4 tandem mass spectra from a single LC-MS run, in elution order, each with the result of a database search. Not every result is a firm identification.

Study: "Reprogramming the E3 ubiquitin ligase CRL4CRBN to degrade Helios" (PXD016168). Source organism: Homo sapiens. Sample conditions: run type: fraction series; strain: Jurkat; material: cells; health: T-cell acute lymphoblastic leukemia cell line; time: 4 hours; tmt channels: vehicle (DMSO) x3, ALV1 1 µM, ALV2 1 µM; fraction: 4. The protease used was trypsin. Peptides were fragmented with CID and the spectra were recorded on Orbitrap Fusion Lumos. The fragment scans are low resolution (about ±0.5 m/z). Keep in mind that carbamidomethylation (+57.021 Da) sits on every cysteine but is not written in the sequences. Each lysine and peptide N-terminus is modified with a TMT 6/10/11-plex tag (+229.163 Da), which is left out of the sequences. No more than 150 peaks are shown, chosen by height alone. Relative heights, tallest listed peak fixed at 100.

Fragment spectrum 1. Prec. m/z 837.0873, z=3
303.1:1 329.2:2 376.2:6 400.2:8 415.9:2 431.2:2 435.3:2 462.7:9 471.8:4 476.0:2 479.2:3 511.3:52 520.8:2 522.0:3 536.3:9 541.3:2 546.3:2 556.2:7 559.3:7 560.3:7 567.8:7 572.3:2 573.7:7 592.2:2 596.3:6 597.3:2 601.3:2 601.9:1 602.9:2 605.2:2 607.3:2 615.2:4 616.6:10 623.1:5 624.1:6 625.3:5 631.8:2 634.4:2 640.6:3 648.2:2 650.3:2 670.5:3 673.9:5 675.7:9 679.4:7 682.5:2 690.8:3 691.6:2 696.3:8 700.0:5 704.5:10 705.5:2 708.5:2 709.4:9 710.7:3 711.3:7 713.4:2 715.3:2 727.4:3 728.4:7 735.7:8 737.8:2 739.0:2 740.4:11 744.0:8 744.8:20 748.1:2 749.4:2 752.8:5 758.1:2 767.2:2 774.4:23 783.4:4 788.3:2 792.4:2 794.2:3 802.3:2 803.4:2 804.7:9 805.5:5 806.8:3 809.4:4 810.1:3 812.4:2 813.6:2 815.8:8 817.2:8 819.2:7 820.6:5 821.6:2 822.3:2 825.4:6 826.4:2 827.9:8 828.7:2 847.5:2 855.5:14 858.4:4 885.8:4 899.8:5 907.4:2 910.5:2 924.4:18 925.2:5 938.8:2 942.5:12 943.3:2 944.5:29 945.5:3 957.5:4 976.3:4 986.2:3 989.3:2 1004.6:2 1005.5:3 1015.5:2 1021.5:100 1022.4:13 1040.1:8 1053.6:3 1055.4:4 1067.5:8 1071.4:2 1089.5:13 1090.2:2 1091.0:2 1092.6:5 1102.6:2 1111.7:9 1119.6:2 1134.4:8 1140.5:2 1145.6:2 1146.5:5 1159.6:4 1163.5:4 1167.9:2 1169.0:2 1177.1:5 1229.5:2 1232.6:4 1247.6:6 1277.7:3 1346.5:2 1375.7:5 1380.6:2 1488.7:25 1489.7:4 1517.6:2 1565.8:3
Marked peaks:
m/z 559.3: y4
m/z 696.3: y5
m/z 924.4: y7
m/z 462.7: y7++
m/z 1021.5: y8
m/z 511.3: y8++
m/z 1134.4: y9
m/z 631.8: y10++
m/z 827.9: y14++
m/z 1055.4: y18++
m/z 400.2: b2
m/z 625.3: b4
m/z 740.4: b5
m/z 855.5: b6
m/z 942.5: b7
m/z 1089.5: b8
m/z 1146.5: b9
m/z 1247.6: b10
m/z 1375.7: b11
m/z 1488.7: b12
m/z 744.8: b12++
m/z 1229.5: b10-H2O
m/z 943.3: b7 M+1
m/z 1022.4: y8 M+1
m/z 1489.7: b12 M+1
Proposed peptide: VAPQN[+0.9840]DSFGTQLPPMHQQQR, good
Theoretical neutral mass: 2508.2382 Da | From protein: Isoform 2 of Far upstream element-binding protein 1 (FUBP1, Q96AE4-2) | Taxon: Homo sapiens

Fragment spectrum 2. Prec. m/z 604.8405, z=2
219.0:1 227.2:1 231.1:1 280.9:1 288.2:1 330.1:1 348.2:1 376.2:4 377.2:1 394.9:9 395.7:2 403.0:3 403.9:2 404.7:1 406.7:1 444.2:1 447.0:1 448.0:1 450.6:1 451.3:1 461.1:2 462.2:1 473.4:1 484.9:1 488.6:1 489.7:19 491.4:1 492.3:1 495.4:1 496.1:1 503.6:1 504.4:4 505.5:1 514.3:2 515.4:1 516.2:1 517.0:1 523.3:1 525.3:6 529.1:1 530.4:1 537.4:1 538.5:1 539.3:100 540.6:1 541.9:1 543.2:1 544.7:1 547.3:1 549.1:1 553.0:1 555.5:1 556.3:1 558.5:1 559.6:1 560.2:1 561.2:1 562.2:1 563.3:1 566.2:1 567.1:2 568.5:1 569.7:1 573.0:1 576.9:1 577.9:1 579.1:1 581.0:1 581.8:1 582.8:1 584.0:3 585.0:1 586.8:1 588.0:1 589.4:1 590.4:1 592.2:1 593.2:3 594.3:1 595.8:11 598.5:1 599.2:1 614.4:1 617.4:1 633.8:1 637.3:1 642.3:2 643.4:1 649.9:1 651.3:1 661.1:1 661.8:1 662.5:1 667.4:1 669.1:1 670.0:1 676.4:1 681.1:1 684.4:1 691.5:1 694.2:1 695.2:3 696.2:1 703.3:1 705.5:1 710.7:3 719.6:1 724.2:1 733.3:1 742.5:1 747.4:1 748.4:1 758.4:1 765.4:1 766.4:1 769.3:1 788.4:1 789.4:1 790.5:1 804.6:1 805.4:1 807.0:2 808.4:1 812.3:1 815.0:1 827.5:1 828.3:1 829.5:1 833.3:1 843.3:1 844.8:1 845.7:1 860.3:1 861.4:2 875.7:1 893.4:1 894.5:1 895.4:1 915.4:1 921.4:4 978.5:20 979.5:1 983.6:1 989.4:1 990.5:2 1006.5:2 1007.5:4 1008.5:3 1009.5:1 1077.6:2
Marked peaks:
m/z 921.4: b6
m/z 978.5: b7
m/z 861.4: y8-NH3
m/z 595.8: p-H2O++
m/z 979.5: b7 M+1
Proposed peptide: TIAQDYGVL, good
Theoretical neutral mass: 1207.6651 Da | From protein: Peroxiredoxin-1 (PRDX1, Q06830) | Taxon: Homo sapiens

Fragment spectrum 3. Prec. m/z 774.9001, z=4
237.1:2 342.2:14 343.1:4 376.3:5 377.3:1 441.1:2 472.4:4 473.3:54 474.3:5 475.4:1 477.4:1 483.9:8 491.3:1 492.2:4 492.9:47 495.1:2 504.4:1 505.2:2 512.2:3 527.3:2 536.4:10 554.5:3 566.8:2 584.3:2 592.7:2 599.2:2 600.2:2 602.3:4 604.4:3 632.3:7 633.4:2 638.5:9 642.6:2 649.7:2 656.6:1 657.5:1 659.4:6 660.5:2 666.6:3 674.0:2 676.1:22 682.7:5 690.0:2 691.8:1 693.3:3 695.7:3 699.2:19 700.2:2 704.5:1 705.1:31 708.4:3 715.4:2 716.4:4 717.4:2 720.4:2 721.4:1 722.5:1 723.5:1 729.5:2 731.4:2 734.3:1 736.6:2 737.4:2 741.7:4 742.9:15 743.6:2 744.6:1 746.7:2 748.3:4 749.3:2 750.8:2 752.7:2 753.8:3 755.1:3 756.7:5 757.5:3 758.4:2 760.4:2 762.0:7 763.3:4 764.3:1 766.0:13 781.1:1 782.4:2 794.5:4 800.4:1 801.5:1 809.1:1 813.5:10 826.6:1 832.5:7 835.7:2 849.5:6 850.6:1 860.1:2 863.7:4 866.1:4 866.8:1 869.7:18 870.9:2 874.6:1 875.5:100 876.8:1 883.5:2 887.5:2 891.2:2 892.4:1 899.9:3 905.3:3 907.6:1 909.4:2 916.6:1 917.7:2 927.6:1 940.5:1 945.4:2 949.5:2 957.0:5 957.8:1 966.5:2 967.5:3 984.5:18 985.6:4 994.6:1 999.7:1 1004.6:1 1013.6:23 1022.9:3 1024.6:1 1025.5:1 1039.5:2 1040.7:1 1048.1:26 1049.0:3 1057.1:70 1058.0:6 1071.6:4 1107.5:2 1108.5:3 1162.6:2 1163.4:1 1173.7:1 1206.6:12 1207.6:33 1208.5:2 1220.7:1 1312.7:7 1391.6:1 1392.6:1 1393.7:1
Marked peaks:
m/z 376.3: y1
m/z 473.3: y2
m/z 602.3: y3
m/z 659.4: y4
m/z 716.4: y5
m/z 887.5: y7
m/z 984.5: y8
m/z 492.9: y8++
m/z 1071.6: y9
m/z 536.4: y9++
m/z 492.2: b2
m/z 849.5: b13++
m/z 957.0: b15++
m/z 638.5: b15+++
m/z 1013.6: b16++
m/z 676.1: b16+++
m/z 1057.1: b17++
m/z 705.1: b17+++
m/z 1162.6: b19++
m/z 813.5: b21+++
m/z 1312.7: b23++
m/z 875.5: b23+++
m/z 782.4: b6-H2O
m/z 1048.1: b17-H2O++
m/z 699.2: b17-H2O+++ or y5-NH3
m/z 660.5: y4 M+1
m/z 717.4: y5 M+1
m/z 985.6: y8 M+1
Proposed peptide: FN[+0.9840]GGGHINHSIFWTNLSPNGGGEPK, good / FNGGGHIN[+0.9840]HSIFWTNLSPNGGGEPK, speculative
Too few site-determining ions to place the modification firmly.
Theoretical neutral mass: 3095.5619 Da | From protein: Superoxide dismutase [Mn], mitochondrial (SOD2, P04179) | Taxon: Homo sapiens

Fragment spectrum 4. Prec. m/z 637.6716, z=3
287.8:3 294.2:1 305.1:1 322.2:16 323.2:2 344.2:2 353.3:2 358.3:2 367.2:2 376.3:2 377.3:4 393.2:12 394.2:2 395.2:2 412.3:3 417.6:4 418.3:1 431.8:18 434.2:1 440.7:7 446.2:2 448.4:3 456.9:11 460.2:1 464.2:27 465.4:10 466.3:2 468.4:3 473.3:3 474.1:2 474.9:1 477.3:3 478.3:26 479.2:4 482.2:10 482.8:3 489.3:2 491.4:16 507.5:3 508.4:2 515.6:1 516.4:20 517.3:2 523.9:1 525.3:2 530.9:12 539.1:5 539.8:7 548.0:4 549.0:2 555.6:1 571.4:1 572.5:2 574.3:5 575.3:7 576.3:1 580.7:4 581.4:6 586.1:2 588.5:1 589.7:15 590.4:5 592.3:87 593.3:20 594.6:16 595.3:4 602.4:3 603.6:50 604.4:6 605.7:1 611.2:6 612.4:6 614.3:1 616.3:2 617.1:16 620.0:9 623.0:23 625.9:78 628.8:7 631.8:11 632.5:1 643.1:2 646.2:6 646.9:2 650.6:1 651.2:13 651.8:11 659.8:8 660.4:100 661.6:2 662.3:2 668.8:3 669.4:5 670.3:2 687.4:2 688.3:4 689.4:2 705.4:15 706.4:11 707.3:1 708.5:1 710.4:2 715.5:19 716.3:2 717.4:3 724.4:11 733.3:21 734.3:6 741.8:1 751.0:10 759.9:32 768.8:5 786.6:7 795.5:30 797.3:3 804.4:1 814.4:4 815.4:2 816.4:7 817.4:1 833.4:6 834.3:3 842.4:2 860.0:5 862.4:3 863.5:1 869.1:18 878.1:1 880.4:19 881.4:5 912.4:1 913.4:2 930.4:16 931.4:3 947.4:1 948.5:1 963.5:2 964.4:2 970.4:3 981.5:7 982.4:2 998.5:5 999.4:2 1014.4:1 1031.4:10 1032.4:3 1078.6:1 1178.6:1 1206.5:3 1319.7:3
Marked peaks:
m/z 322.2: y2
m/z 393.2: y3
m/z 464.2: y4
m/z 592.3: y5
m/z 705.4: y6
m/z 833.4: y7
m/z 930.4: y8
m/z 1031.4: y9
m/z 516.4: y9++
m/z 589.7: y10++
m/z 668.8: y12++
m/z 717.4: y13++
m/z 377.3: b1
m/z 478.3: b2
m/z 733.3: b5
m/z 880.4: b6
m/z 981.5: b7
m/z 491.4: b7++
m/z 1206.5: b9
m/z 603.6: b9++
m/z 1319.7: b10
m/z 660.4: b10++
m/z 724.4: b11++
m/z 759.9: b12++
m/z 795.5: b13++
m/z 869.1: b14++
m/z 446.2: y4-H2O
m/z 574.3: y5-H2O
m/z 688.3: y6-NH3
m/z 862.4: b6-H2O
m/z 963.5: b7-H2O
m/z 482.2: b7-H2O++
m/z 530.9: b8-H2O++
m/z 751.0: b12-H2O++
m/z 715.5: b11-H2O++ or b5-H2O
m/z 394.2: y3 M+1
m/z 479.2: b2 M+1
m/z 593.3: y5 M+1
m/z 689.4: y6-NH3 M+1
m/z 734.3: b5 M+1
m/z 834.3: y7 M+1
m/z 863.5: b6-H2O M+1
m/z 881.4: b6 M+1
m/z 931.4: y8 M+1
m/z 964.4: b7-H2O M+1
m/z 982.4: b7 M+1
m/z 1032.4: y9 M+1
Proposed peptide: FTPGTFTN[-17.0265]QIQAAFR, fair